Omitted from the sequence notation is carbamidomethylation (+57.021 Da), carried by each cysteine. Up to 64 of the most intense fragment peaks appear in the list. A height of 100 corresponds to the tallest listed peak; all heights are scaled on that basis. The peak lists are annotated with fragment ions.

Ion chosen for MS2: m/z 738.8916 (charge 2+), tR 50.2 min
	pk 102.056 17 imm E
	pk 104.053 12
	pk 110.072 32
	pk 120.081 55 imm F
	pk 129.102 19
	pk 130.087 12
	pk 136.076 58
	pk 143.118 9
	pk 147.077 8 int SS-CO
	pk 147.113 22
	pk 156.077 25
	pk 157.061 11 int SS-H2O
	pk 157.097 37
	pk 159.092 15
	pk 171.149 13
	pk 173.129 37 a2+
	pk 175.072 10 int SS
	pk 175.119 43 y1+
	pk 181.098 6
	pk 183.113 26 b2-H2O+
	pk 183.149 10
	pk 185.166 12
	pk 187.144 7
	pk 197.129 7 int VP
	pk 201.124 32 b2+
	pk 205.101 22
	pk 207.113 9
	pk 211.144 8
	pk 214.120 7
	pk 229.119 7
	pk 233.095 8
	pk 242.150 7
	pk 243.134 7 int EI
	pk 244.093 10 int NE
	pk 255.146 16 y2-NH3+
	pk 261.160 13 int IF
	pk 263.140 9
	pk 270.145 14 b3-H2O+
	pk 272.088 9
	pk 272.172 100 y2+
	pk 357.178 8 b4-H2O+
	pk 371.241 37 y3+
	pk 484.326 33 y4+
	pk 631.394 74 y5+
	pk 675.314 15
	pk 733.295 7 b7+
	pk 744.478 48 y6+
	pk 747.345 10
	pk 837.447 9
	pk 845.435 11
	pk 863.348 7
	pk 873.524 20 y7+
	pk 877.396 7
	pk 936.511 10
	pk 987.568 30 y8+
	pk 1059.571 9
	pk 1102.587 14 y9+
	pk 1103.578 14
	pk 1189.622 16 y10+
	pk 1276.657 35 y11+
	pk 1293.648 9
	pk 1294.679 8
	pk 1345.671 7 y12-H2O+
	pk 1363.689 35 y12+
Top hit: ISSSDNEIFLVPR
How sure: almost certain
Also possible: nothing close
Modified residues: none
Elemental formula: C65H105N17O22
Theoretical neutral mass: 1475.7620 Da
Bond coverage: 12 of 12
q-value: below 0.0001
Observed mass: 1475.769 Da
Stretches of unproven order: none

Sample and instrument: The sample was digested using trypsin. Fragmentation method: HCD.